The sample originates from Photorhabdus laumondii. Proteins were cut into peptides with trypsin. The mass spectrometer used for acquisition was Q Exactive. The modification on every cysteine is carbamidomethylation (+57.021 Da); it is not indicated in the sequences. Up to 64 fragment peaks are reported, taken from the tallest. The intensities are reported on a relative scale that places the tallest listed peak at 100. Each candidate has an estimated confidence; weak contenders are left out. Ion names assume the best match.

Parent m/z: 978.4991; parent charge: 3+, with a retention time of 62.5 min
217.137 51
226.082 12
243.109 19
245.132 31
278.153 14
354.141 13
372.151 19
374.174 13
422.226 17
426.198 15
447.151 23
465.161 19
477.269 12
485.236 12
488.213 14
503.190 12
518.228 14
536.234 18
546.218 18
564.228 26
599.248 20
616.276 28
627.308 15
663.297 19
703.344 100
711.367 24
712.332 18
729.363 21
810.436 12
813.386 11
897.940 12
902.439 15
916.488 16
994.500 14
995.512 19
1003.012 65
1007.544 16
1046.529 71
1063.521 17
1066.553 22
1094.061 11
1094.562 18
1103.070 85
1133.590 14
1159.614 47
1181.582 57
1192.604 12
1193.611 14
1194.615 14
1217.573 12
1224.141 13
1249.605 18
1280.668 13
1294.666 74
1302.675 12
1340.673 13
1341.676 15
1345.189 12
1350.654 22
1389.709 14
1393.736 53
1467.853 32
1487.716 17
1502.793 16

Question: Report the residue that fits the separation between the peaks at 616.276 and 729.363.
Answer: Peak-to-peak difference 113.087; matches leucine or isoleucine (L/I), residue mass 113.084.

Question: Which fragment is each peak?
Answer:
- 217.137: a2
- 243.109: internal NQ
- 245.132: b2
- 278.153: y2
- 354.141: internal ENQ-H2O
- 372.151: internal ENQ
- 374.174: b3
- 426.198: internal PAQE
- 485.236: internal ENQI
- 488.213: b4
- 503.190: internal MENQ
- 518.228: y4-NH3
- 599.248: b5-NH3
- 616.276: b5
- 703.344: y6
- 712.332: b6-NH3
- 729.363: b6
- 897.940: y15++
- 994.500: y17-NH3++
- 1003.012: y17++
- 1046.529: y18++
- 1063.521: y9
- 1066.553: b18++
- 1094.061: y19-H2O++
- 1094.562: y19-NH3++
- 1103.070: y19++
- 1159.614: y20++
- 1249.605: y10
- 1280.668: y22++
- 1345.189: y23++
- 1350.654: y11
- 1487.716: y12

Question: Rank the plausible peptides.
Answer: LMENQILSPLGLHHTWFNVPAQEMK
Confidence: very high, 99%

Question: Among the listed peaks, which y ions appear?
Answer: y2, y6, y9, y10, y11, y12, y15, y17, y18, y19, y20, y22 and y23.

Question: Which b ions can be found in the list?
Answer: b2, b3, b4, b5, b6 and b18.